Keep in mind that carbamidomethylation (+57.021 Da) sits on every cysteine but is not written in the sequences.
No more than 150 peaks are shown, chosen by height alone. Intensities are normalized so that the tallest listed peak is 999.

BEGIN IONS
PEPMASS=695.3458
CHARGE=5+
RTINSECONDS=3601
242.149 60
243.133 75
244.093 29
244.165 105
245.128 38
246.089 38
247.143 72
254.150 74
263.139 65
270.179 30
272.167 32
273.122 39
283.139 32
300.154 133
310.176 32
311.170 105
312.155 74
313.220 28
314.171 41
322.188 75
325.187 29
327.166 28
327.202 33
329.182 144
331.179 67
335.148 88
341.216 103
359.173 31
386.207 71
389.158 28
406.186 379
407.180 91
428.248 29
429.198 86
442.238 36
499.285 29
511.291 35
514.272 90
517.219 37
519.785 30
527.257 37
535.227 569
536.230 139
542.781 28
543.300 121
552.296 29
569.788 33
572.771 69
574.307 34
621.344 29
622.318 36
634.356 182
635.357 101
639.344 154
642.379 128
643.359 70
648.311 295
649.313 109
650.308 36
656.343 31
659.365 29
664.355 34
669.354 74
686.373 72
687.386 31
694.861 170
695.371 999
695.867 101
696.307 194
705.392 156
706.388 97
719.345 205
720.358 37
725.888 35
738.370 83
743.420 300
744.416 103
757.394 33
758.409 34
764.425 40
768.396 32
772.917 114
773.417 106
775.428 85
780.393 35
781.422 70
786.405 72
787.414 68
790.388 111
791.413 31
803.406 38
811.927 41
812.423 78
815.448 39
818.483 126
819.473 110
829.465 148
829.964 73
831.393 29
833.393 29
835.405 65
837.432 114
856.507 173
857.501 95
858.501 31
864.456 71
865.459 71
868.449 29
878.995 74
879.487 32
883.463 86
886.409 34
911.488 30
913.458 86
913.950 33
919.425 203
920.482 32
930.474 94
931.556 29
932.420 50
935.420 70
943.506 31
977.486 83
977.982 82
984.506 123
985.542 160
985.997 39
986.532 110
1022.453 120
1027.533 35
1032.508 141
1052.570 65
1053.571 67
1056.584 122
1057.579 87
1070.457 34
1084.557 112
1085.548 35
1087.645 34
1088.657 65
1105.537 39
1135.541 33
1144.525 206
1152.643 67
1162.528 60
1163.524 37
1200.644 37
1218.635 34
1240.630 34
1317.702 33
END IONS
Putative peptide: KAPVDQFPFVAHLVCDEKQQISSEALEACR
ID confidence: 0.99
Chemical formula: C151H238N42O48S2
Explained intensity: 28%
Source protein: 60S ribosomal protein L10 (PTTT1_LOCUS41520, A0A8J9TUZ2)
Position in protein: 40-69
Measured neutral mass: 3471.693 Da
Residues whose order the peaks leave open: K1-D5, F9-A11, C15-E17, K18-Q19, S23-E24, C29-R30
Peak assignments:
- b5-H2O(2+), 247.14
- b6-H2O(2+), 311.17
- int PVD, 312.16
- int EAL, 314.17
- int AHL, 322.19
- y2, 335.15
- y3-NH3, 389.16
- y3, 406.19
- b8(2+), 442.24
- b5, 511.29
- y4-H2O, 517.22
- y4, 535.23
- y4 isotope, 536.23
- b6-H2O, 621.34
- b6-NH3, 622.32
- b6, 639.34
- y5, 648.31
- y5 isotope, 649.31
- b12(2+), 669.35
- y6, 719.35
- b13(2+), 725.89
- b7-H2O, 768.40
- b14(2+), 775.43
- b7, 786.41
- b7 isotope, 787.41
- b8-H2O, 865.46
- b8, 883.46
- y8, 935.42
- b17(2+), 977.49
- b17(2+) isotope, 977.98
- y9, 1022.45
- b18-H2O(2+), 1032.51
- b19(2+), 1105.54
- y10, 1135.54
- b11, 1200.64
Probably co-isolated: VTQVIGAVVDVQFDEKLPK (3+, m/z 695.73): y2 244.17, b3 329.18, b4 428.25, y10 1218.64, y11 1317.70

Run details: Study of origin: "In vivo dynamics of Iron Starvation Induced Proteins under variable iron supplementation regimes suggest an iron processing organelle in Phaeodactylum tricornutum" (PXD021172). Origin (species): Phaeodactylum tricornutum. Conditions of this sample: material: cells. Enzyme: trypsin. Recorded on Q Exactive Plus.